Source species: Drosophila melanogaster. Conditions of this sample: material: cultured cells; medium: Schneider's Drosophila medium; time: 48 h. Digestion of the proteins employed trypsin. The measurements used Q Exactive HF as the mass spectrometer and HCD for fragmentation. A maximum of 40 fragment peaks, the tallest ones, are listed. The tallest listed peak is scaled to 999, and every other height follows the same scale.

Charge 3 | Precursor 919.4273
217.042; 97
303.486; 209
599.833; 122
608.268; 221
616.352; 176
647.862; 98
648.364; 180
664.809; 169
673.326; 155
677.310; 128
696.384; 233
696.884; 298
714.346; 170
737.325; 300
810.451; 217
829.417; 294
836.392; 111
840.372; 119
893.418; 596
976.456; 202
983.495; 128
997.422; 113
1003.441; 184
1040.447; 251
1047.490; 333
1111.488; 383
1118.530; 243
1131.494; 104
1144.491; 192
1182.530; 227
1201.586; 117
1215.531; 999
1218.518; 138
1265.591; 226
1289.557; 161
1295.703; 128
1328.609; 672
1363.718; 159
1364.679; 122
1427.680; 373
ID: SVLDDHTDNFAIVFAAM(ox)GVNM(ox)ETAR (confidence 0.90)
Mods: oxidation on M17 and oxidation on M21 | Calculated mass: 2755.2582 Da | Intensity explained: 67% | Bonds covered: 11 of 24 | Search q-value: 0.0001 | Source protein: V-type proton ATPase subunit B (Vha55, P31409) | Residues: 198-222 | Precursor neutral mass: 2755.260 Da | Order not fixed by the main ion series: S1-N9, N20-R25
Fragment matches:
* 608.268 = b11++
* 664.809 = b12++
* 673.326 = y6-CH4SO
* 714.346 = b13++
* 737.325 = y6
* 829.417 = y8-CH4SO
* 836.392 = y7
* 893.418 = y8
* 976.456 = y9-CH4SO
* 997.422 = b9
* 1040.447 = y9
* 1047.490 = y10-CH4SO
* 1111.488 = y10
* 1118.530 = y11-CH4SO
* 1144.491 = b10
* 1182.530 = y11
* 1215.531 = b11
* 1265.591 = y12-CH4SO
* 1328.609 = b12
* 1427.680 = b13